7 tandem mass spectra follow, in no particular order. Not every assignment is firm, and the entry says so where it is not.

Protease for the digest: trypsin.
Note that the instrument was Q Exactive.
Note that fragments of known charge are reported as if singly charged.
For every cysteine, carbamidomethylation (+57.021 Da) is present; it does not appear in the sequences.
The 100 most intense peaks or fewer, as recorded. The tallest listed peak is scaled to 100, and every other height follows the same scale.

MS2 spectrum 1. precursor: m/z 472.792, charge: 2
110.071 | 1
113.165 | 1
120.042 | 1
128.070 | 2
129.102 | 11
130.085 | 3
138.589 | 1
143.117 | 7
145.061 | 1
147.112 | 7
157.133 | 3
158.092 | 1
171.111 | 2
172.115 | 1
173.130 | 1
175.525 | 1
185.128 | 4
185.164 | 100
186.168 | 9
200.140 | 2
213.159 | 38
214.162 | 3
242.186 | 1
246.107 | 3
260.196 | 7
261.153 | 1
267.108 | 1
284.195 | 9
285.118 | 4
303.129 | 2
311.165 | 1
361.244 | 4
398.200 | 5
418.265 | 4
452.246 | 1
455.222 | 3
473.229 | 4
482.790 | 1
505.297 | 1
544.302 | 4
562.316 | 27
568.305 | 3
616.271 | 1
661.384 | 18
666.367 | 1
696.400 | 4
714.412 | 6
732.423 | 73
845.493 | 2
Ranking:
1. VIAVGSGTLK - 99%
Elemental formula: C42H77N11O13
Matched intensity: 88%
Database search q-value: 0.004
Fragment annotation:
129.102	y1-H2O
130.085	y1-NH3
143.117	int AV-CO
145.061	int GS
147.112	y1
157.133	int IA-CO
171.111	int AV
185.128	int IA
185.164	a2
186.168	a2 isotope
213.159	b2
214.162	b2 isotope
242.186	y2-H2O
246.107	int SGT
260.196	y2
284.195	b3
303.129	int GSGT
361.244	y3
418.265	y4
505.297	y5
544.302	y6-H2O
562.316	y6
661.384	y7
714.412	y8-H2O
732.423	y8

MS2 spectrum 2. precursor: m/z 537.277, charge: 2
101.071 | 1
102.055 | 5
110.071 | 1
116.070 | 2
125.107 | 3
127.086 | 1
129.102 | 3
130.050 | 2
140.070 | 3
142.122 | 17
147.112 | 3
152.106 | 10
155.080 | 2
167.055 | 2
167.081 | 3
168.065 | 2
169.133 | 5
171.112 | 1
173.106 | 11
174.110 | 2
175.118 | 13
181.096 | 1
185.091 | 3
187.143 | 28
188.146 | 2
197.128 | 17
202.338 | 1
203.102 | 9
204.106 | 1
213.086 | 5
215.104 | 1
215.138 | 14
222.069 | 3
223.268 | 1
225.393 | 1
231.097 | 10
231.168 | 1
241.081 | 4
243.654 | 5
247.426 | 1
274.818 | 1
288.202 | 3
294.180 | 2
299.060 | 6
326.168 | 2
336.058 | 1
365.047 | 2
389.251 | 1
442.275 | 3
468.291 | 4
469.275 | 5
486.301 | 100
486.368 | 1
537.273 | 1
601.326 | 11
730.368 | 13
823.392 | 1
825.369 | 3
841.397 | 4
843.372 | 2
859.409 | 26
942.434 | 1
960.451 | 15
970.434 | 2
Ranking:
1. LTEEDPTLR - 99%
Elemental formula: C45H76N12O18
Matched intensity: 72%
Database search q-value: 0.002
Fragment annotation:
102.055	imm(E)
175.118	y1
185.091	int DP-CO
187.143	a2
188.146	a2 isotope
197.128	b2-H2O
203.102	int TE-CO
204.106	int TE-CO isotope
213.086	int DP
215.138	b2
231.097	int TE
243.654	y4++
288.202	y2
326.168	b3-H2O
389.251	y3
468.291	y4-H2O
469.275	y4-NH3
486.301	y4
537.273	precursor++
601.326	y5
730.368	y6
841.397	y7-H2O
859.409	y7
960.451	y8

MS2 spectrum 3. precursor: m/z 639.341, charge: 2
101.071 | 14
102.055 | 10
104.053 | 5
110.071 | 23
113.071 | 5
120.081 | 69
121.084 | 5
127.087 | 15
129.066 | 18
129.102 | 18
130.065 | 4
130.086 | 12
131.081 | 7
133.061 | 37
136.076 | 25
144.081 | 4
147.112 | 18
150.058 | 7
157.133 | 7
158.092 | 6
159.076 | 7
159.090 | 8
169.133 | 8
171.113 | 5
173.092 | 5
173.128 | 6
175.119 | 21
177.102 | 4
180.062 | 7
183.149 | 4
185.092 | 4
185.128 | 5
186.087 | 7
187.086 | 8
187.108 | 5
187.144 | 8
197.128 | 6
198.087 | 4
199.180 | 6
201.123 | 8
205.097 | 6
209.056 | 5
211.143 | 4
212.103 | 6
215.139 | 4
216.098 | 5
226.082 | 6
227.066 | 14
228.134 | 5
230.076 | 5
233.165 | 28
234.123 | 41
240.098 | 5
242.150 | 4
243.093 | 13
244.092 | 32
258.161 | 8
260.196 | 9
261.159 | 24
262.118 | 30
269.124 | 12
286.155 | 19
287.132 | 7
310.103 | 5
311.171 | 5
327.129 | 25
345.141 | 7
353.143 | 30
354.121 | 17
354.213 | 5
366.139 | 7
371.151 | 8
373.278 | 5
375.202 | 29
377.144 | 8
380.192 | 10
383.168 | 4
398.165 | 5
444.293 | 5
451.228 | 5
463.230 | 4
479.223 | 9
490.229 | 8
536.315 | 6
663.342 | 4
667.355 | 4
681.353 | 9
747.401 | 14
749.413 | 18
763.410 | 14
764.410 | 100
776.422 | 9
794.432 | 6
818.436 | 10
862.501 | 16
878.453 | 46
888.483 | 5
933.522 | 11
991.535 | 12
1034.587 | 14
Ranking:
1. GAGTLNPMTFLR - 90%
Elemental formula: C56H92N16O16S
Matched intensity: 27%
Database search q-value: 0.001
Fragment annotation:
101.071	a2
104.053	imm(M)
120.081	imm(F)
121.084	imm(F) isotope
129.066	b2
158.092	a3
175.119	y1
186.087	b3
269.124	b4-H2O
287.132	b4
536.315	y4
667.355	y5
764.410	y6
878.453	y7
991.535	y8

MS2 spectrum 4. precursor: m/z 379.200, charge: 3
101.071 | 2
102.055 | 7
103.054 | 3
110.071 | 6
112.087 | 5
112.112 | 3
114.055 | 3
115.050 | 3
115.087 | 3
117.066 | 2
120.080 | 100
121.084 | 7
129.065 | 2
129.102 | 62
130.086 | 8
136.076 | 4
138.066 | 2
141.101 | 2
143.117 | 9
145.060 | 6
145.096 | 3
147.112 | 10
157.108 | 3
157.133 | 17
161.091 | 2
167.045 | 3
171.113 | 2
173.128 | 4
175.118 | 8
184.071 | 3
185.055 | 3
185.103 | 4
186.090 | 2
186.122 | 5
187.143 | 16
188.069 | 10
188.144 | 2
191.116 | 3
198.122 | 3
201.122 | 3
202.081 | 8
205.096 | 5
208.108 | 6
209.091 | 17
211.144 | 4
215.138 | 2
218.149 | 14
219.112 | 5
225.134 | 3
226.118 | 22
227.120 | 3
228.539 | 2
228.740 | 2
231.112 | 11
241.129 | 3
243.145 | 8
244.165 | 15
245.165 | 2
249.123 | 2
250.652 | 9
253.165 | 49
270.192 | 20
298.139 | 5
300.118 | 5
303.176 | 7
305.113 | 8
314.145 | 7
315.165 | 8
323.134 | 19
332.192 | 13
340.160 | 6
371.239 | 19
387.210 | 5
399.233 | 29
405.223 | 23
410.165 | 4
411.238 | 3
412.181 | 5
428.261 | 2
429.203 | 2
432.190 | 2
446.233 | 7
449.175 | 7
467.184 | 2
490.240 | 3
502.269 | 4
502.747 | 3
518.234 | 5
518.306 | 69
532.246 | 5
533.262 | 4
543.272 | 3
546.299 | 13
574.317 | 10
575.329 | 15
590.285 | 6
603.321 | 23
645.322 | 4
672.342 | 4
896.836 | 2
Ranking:
1. IREFGSNNKA - 98%
Elemental formula: C48H78N16O16
Matched intensity: 47%
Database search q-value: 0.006
Fragment annotation:
102.055	imm(E)
112.087	imm(R-NH3)
120.080	imm(F)
121.084	imm(F) isotope
191.116	b3-H2O++
201.122	y2-NH3
218.149	y2
253.165	b2-NH3
270.192	b2
315.165	y3-NH3
332.192	y3
371.239	a3
399.233	b3
429.203	y4-NH3
446.233	y4
490.240	int REFG
502.747	y9-H2O++
518.306	a4
533.262	y5
546.299	b4
575.329	a5
590.285	y6
603.321	b5
672.342	b6-H2O

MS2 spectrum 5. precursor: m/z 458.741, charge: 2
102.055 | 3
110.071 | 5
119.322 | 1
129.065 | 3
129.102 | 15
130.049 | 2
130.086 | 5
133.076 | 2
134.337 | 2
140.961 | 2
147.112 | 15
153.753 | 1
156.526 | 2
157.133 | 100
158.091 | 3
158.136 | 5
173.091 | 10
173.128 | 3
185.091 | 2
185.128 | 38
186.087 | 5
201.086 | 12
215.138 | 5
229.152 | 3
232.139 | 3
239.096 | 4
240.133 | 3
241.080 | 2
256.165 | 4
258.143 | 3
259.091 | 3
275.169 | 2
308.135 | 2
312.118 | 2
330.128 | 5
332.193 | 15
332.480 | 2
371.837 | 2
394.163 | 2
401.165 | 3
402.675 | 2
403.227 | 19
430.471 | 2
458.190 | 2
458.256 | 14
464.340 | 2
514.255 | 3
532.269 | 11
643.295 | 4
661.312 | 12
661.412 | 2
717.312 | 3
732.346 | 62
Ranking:
1. LAAEEVER - 65%
Fragment annotation:
102.055	imm(E)
157.133	a2
158.091	y1-NH3
158.136	a2 isotope
173.091	int AE-CO
185.128	b2
201.086	int AE
241.080	int EE-H2O
256.165	b3
259.091	int EE
312.118	int AEE-H2O
330.128	int AEE
401.165	int AAEE
403.227	y3
532.269	y4
643.295	y5-H2O
661.312	y5
732.346	y6

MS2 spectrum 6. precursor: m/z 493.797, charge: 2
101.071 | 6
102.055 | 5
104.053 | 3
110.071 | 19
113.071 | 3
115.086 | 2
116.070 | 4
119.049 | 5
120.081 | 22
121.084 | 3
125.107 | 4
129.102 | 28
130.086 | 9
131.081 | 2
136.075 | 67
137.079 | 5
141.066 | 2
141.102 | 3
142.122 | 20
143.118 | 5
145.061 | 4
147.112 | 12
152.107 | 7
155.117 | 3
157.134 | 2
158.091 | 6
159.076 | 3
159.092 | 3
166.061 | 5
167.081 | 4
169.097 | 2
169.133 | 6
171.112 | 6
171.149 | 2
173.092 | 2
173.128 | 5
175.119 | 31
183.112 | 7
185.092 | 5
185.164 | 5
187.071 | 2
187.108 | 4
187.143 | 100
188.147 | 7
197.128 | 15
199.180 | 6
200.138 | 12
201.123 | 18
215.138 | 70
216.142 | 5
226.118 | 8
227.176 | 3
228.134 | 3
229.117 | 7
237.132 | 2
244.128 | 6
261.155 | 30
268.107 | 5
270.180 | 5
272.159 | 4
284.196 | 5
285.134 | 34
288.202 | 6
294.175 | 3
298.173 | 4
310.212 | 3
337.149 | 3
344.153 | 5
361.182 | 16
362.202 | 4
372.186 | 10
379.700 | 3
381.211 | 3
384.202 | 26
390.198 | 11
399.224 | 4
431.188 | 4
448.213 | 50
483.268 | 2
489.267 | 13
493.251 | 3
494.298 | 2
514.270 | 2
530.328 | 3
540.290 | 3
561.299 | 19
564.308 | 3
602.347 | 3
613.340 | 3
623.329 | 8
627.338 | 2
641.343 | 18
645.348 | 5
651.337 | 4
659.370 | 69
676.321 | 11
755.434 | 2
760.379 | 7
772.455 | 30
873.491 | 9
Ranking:
1. LTLGLVENK - 99%
Elemental formula: C44H79N11O14
Matched intensity: 43%
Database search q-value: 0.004
Fragment annotation:
102.055	imm(E)
129.102	y1-H2O
130.086	y1-NH3
147.112	y1
187.143	a2
188.147	a2 isotope
197.128	b2-H2O
215.138	b2
216.142	b2 isotope
244.128	y2-NH3
261.155	y2
270.180	int GLV
272.159	int TLG
284.196	int LGL
310.212	b3-H2O
372.186	y3-H2O
390.198	y3
399.224	int GLVE
489.267	y4
602.347	y5
659.370	y6
755.434	y7-NH3
772.455	y7
873.491	y8

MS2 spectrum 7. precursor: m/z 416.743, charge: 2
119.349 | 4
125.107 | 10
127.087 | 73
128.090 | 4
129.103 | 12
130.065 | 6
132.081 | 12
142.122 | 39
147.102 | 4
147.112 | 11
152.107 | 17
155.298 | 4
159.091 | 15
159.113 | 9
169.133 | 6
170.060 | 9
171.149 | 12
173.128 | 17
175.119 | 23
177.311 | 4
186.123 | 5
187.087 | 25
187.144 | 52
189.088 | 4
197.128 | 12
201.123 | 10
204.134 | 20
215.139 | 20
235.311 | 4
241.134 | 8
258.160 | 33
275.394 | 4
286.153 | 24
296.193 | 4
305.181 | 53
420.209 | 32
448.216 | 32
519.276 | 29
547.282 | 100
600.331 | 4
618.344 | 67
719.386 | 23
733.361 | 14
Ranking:
1. LTVVDTGK - 99%
Elemental formula: C36H65N9O13
Matched intensity: 40%
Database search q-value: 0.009
Fragment annotation:
129.103	y1-H2O
147.112	y1
186.123	y2-H2O
187.144	a2
197.128	b2-H2O
204.134	y2
215.139	b2
296.193	b3-H2O
305.181	y3
420.209	y4
519.276	y5
600.331	y6-H2O
618.344	y6
719.386	y7